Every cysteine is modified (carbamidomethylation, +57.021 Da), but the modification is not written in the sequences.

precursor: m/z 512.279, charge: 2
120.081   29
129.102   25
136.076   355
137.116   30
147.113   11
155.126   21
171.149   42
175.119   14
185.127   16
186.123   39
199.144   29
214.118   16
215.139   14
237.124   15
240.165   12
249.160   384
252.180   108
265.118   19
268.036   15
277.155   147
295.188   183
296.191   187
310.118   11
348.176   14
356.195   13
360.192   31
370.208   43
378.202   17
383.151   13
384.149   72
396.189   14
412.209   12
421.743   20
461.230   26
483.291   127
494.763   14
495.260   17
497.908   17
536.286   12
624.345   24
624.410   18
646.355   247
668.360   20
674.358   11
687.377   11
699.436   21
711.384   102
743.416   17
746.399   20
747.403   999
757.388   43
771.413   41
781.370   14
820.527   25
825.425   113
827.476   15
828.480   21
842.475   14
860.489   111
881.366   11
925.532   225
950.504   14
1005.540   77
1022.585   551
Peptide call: YLTYLNAR(+10) (99%)
Mods: a heavy SILAC label on R8
Bonds covered: 6 of 7
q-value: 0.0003
Taxon: Homo sapiens
Neutral mass: 1022.543 Da
Residues the ladder does not order: N6-A7
Peak identities:
136.08  immonium Y
185.13  y1
215.14  internal-LT
237.12  internal-TY-CO
249.16  a2
265.12  internal-TY
277.16  b2
360.19  b3-H2O
370.21  y3
378.20  b3
421.74  y7-H2O++
483.29  y4
646.36  y5
747.40  y6
842.48  y7-H2O
860.49  y7

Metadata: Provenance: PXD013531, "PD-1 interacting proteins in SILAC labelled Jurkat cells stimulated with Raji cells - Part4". Sample source (organism): Homo sapiens. Conditions of this sample: strain: Jurkat T cells with heavy-labelled Raji B cells; material: PD-1-OST affinity-purified complexes from cell lysate; extract: Strep-Tactin affinity purification. Digest: trypsin. MS instrument: Orbitrap Fusion Lumos. The software merged each recognised isotope cluster into one peak at charge 1.